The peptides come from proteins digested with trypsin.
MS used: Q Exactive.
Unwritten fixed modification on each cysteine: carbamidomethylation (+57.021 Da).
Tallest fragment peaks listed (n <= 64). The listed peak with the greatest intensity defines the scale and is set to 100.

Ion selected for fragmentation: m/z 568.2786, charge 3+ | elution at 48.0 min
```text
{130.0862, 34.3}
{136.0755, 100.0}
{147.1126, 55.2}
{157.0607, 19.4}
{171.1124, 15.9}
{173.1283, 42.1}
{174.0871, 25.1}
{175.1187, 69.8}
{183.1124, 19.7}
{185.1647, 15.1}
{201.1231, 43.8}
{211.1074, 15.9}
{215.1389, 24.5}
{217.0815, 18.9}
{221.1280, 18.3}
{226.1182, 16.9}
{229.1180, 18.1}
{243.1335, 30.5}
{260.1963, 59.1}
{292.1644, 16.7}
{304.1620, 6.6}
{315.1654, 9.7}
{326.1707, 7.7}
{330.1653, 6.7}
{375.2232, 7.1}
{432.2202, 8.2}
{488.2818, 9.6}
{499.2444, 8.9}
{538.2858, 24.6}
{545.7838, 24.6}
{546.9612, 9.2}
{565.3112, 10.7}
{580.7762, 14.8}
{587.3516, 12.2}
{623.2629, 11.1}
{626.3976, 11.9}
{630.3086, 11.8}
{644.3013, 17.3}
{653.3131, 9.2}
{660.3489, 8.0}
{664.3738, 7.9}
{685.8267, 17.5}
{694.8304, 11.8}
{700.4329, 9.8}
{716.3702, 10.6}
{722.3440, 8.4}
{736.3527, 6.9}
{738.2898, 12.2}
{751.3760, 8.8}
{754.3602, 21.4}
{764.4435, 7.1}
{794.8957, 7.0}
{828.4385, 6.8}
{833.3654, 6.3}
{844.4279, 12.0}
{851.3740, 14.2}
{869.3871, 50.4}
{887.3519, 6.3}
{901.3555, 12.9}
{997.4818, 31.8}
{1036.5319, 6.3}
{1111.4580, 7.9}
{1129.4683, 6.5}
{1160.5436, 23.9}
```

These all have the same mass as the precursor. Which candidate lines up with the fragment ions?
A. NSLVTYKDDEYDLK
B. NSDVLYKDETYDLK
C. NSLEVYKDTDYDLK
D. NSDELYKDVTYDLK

C
Matched b and y ions by option: 8 for A, 6 for B, 16 for C and 6 for D.

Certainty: secure
Annotated peaks: 147.11 y1; 260.20 y2; 375.22 y3; 538.29 y4; 653.31 y5; 754.36 y6; 869.39 y7; 997.48 y8; 499.24 y8++; 1160.54 y9; 580.78 y9++; 630.31 y10++; 694.83 y11++; 751.38 y12++; 794.90 y13++; 315.17 b3; 130.09 y1-NH3; 736.35 y6-H2O; 851.37 y7-H2O; 685.83 y11-H2O++; 174.09 a2; 173.13 SL-CO internal; 183.11 SL-H2O internal; 201.12 SL internal; 211.11 EV-H2O internal; 215.14 LE-CO internal; 217.08 DT internal; 229.12 EV internal; 243.13 LE internal; 292.16 YK internal; 330.17 SLE internal; 136.08 imm(Y)